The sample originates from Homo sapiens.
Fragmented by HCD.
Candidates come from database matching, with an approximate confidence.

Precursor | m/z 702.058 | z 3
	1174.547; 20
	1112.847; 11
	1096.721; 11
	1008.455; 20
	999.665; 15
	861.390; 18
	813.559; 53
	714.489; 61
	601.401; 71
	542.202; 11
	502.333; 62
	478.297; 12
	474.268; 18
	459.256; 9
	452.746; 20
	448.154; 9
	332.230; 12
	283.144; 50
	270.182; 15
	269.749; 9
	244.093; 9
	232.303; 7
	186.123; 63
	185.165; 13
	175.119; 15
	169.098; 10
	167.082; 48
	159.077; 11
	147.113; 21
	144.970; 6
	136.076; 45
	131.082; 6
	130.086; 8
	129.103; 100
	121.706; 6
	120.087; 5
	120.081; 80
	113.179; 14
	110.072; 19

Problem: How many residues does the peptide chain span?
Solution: The peptide is 19 residues long.

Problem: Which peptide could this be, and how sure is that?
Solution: FYGLHQDFPSVVLVGLGKK (99%)

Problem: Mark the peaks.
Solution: 147.11: y1+, 332.23: y3+, 502.33: y5+, 601.40: y6+, 714.49: y7+, 813.56: y8+, 999.67: y10+, 1096.72: y11+, 861.39: b7+, 1008.46: b8+, 129.10: y1-H2O+, 130.09: y1-NH3+, 1174.55: b10-H2O+, 283.14: a2+, 186.12: internal GK, 244.09: internal QD, 270.18: internal LVG, 110.07: imm(H), 120.08: imm(F), 136.08: imm(Y)

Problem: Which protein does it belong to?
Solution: Cytosol aminopeptidase (LAP3, P28838), residues 86 to 104.

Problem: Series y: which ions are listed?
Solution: y1, y3, y5, y6, y7, y8, y10 and y11.

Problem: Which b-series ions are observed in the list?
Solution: b7 and b8.

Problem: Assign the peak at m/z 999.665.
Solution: The ion y10+ accounts for m/z 999.665: the last 10 residues (SVVLVGLGKK), charge 1+.